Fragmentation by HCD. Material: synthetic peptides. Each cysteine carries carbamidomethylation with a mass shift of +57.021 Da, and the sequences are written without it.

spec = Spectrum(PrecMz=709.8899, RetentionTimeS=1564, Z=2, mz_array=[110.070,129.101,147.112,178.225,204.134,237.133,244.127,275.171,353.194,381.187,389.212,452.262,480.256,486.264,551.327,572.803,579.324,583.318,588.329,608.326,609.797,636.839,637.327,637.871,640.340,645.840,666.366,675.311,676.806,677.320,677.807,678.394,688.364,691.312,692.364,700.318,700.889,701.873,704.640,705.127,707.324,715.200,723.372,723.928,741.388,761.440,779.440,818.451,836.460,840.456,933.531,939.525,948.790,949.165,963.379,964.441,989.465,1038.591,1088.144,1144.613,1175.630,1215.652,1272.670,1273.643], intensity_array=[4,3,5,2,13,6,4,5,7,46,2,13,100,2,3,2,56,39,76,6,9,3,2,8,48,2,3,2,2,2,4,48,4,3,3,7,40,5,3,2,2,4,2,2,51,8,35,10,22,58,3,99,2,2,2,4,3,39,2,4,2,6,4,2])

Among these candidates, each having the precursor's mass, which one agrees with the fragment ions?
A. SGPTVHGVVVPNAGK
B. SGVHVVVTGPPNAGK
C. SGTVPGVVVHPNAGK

SGVHVVVTGPPNAGK, labeled B.

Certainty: secure
Peak assignments: 110.070 H immonium; 129.101 y1-H2O; 147.112 y1; 204.134 y2; 237.133 int(VH); 244.127 b3; 275.171 y3; 353.194 a4; 381.187 b4; 389.212 y4; 452.262 a5; 480.256 b5; 486.264 y5; 551.327 a6; 572.803 b12²⁺; 579.324 b6; 583.318 y6; 588.329 y12²⁺; 608.326 b13²⁺; 636.839 b14²⁺; 640.340 y7; 678.394 b7; 700.889 parent-H2O²⁺; 723.372 y8-H2O; 741.388 y8; 779.440 b8; 818.451 b9-H2O; 836.460 b9; 840.456 y9; 939.525 y10; 1038.591 y11; 1144.613 b12; 1215.652 b13; 1272.670 b14